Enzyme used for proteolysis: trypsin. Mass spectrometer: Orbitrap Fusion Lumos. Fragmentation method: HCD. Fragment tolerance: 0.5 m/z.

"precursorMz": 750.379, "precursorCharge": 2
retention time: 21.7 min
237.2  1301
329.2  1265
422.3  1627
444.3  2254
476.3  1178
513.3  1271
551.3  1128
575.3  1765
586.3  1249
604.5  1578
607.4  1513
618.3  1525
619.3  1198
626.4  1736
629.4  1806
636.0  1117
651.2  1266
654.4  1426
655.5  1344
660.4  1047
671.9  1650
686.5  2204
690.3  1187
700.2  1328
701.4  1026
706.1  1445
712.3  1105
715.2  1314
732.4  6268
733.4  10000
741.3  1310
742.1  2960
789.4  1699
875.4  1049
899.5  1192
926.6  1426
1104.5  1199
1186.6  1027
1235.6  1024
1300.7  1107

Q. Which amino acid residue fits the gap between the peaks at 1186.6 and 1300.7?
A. The step is 114.1; asparagine (N) has residue mass 114.0 and matches it.

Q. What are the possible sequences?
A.
#1 AQNGTEAQAGKPAEK 99%

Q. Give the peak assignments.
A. y3-18 329.2, y4 444.3, y6 629.4, y7 700.2, precursor-18^2+ 741.3, y9 899.5, y12 1186.6, y13 1300.7